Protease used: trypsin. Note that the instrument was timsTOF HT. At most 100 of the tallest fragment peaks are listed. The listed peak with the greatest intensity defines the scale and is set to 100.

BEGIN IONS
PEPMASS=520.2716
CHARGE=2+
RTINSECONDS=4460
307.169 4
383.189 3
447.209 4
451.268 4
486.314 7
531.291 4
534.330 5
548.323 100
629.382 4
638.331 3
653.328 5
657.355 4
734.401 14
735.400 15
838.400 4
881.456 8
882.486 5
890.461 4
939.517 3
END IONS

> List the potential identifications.
SAFWPYLR (confidence 0.99)

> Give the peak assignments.
548.323,y4
734.401,y5
881.456,y6
531.291,y4-NH3
451.268,y3